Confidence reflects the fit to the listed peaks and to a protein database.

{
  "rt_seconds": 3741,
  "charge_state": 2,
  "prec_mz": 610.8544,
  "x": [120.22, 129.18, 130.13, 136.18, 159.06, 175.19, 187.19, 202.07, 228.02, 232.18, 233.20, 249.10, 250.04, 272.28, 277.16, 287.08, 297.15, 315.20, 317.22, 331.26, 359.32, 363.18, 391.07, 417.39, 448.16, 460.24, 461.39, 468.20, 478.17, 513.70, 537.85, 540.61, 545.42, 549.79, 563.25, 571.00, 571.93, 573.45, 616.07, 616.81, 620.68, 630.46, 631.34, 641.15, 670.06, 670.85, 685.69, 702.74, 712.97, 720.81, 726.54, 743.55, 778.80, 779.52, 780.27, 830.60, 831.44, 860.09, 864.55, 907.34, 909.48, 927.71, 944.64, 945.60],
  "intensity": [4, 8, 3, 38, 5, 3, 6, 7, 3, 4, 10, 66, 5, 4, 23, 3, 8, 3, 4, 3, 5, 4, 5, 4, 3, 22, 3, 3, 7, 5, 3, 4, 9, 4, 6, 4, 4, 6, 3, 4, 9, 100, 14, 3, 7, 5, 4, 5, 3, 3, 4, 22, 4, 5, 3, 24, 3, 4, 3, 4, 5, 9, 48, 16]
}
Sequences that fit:
  YINSIGLTLAR (very strong)
PTMs: none; Molecular formula: C55H93N15O16; Calculated mass: 1219.6925 Da; Error: +1.5 ppm; Matched intensity: 60%; From protein: Phosphoglucosamine mutase (glmM, A9W9G7); Residues whose order the peaks leave open: Y1-I2, G6-T8, L9-A10
Fragment matches:
630.46,y6
249.10,a2
944.64,y9
136.18,immonium Y
830.60,y8
277.16,b2
743.55,y7
460.24,b4-18
945.60,y9 isotope
359.32,y3
726.54,y7-17
175.19,y1
831.44,y8 isotope

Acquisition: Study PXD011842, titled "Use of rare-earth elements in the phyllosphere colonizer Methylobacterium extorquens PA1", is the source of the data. The sample was prepared from Methylorubrum extorquens PA1. Experimental condition: strain: PA1; material: bacterial cells. Proteins were digested with trypsin. The instrument in this experiment was Orbitrap Fusion; ions were fragmented by HCD. Fragment masses are of low resolution, good to about 0.5 m/z.